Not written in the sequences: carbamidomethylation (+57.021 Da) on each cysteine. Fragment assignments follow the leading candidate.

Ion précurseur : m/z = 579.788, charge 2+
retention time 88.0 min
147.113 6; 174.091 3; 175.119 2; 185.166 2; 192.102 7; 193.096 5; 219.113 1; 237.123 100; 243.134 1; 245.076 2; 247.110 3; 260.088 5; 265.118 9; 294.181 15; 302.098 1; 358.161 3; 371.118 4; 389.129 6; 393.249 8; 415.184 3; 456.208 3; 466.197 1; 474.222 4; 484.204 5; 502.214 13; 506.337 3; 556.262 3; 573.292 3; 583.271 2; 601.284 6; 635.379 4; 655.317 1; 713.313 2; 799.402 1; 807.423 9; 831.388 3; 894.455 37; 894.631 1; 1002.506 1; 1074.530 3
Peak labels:
147.113  y1
237.123  a2
243.134  int. EL
245.076  int. DE
247.110  b2-H2O
260.088  int. SGD
265.118  b2
294.181  y2
302.098  int. GDE
358.161  int. DEL
389.129  int. SGDE
393.249  y3
415.184  int. GDEL
506.337  y4
635.379  y5
807.423  y7
894.455  y8
Peptide candidates:
* TYSGDELVFK | 99%
Chemical formula: C53H79N11O18; Theoretical neutral mass: 1157.5605 Da; Backbone bonds with an ion: 7 of 9; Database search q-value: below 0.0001; From protein: Fused isobutyryl-CoA mutase (icmF, A0A162G9V9); Position in protein: 506-515; Taxon: Bdellovibrio bacteriovorus

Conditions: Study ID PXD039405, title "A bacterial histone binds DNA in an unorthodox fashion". The peptides result from digestion with trypsin. The technique used to fragment the peptides was HCD.